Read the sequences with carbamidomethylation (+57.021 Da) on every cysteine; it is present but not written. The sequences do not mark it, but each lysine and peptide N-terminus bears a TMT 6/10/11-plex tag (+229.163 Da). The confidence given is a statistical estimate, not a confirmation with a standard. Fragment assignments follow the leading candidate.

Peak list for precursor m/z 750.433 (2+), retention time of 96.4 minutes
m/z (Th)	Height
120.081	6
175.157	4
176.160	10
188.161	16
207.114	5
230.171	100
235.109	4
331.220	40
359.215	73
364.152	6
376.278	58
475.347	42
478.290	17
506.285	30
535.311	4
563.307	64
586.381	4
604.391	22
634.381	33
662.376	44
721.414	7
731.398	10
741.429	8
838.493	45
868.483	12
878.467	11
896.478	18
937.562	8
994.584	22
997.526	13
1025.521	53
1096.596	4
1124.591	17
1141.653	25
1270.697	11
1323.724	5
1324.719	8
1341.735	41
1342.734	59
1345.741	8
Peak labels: 120.081: immonium F | 207.114: internal-SF-CO | 230.171: tag ion | 235.109: internal-SF | 331.220: a1+ | 359.215: b1+ | 364.152: internal-SFE | 376.278: y1+ | 475.347: y2+ | 478.290: a2+ | 506.285: b2+ | 535.311: a3+ | 563.307: b3+ | 586.381: y3-H2O+ | 604.391: y3+ | 634.381: a4+ | 662.376: b4+ | 731.398: b5-H2O+ | 741.429: prec-H2O++ | 838.493: y5+ | 868.483: a6+ | 878.467: b6-H2O+ | 896.478: b6+ | 937.562: y6+ | 994.584: y7+ | 997.526: a7+ | 1025.521: b7+ | 1096.596: a8+ | 1124.591: b8+ | 1141.653: y8+
What it could be: {"EFGVSFEVK": "99%"}
Formula: C65[13C]8H112N12[15N]2O19
Matched intensity: 83%
Cleavages seen: 7 of 8
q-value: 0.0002
Organism: Desulfitobacterium hafniense
Residues whose order the peaks leave open: S5-F6

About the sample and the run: The sample was obtained from Desulfitobacterium hafniense DCB-2. Recorded for this sample: strain: DCB-2; material: cells; extract: OFF-Gel peptide fraction; fraction: 02. Digestion enzyme: trypsin. These are HCD spectra acquired on Orbitrap Fusion Lumos.